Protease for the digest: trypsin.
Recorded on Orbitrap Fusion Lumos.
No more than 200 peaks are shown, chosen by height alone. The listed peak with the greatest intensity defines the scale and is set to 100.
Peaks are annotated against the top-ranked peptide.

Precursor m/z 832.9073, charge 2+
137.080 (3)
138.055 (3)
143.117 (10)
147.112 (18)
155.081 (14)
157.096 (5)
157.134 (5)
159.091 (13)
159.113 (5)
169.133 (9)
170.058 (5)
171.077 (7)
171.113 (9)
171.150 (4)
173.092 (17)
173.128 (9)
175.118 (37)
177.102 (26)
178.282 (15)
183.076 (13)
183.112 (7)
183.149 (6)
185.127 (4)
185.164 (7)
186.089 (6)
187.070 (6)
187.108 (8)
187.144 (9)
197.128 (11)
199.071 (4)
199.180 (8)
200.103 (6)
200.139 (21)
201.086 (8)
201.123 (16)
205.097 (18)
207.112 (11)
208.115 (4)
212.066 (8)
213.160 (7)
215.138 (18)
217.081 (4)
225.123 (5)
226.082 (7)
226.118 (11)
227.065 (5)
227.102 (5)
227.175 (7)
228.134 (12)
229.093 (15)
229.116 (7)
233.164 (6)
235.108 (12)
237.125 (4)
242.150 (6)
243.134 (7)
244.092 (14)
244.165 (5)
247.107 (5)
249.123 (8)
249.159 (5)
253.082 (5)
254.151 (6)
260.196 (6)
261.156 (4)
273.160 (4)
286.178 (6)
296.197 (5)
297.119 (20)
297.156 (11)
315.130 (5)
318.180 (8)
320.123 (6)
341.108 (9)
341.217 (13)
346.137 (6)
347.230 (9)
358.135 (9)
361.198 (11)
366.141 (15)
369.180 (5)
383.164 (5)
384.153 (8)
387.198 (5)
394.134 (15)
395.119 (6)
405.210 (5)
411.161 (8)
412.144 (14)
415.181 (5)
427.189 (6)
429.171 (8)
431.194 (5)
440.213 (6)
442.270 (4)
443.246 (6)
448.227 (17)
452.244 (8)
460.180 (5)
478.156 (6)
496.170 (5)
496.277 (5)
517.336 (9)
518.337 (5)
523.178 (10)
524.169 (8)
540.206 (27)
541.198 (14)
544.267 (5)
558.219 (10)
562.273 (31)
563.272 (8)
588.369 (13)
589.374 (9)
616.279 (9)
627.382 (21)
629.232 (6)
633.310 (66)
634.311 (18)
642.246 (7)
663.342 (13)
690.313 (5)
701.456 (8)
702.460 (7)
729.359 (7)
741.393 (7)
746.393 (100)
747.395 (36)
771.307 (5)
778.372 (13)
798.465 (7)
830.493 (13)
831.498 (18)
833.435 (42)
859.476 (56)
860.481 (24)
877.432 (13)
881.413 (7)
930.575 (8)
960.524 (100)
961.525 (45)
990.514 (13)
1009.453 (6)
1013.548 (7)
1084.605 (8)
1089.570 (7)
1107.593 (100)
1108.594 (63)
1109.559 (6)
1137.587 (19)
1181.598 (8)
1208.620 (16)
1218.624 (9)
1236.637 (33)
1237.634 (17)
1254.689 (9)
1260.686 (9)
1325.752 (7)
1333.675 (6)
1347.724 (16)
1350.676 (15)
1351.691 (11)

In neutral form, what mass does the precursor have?
The neutral mass is 1663.800 Da, from (m/z − 1.00728) × 2.

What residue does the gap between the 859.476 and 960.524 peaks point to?
Spacing 101.048 -> threonine (T), residue mass 101.048.

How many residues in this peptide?
Peptide length = 14 residues.

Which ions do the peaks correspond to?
{"175.118": "y1 +R", "361.198": "y2 +W", "448.227": "y3 +S", "562.273": "y4 +N", "633.310": "y5 +A", "746.393": "y6 +L", "859.476": "y7 +I", "960.524": "y8 +T", "1107.593": "y9 +F", "1236.637": "y10 +E", "1350.676": "y11 +N", "201.086": "b2 +EA", "315.130": "b3 +N", "429.171": "b4 +N", "558.219": "b5 +E", "544.267": "y4-H2O", "616.279": "y5-NH3", "729.359": "y6-NH3", "1218.624": "y10-H2O", "183.076": "b2-H2O", "297.119": "b3-H2O", "411.161": "b4-H2O", "412.144": "b4-NH3", "540.206": "b5-H2O", "173.092": "a2", "157.134": "int. LA-CO", "185.127": "int. LA", "186.089": "int. AN", "187.144": "int. TI-CO", "197.128": "int. TI-H2O", "199.180": "int. IL-CO", "215.138": "int. TI", "226.082": "int. NE-H2O", "227.175": "int. IL", "229.093": "int. NN", "244.092": "int. NE", "249.123": "int. FT", "358.135": "int. NNE", "159.091": "imm. W", "563.272": "y4 isotope", "634.311": "y5 isotope", "747.395": "y6 isotope", "860.481": "y7 isotope", "961.525": "y8 isotope", "1108.594": "y9 isotope", "1237.634": "y10 isotope", "1351.691": "y11 isotope"}

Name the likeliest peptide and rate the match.
1) EANNEFTILANSWR 0.99

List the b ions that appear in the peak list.
b2, b3, b4 and b5.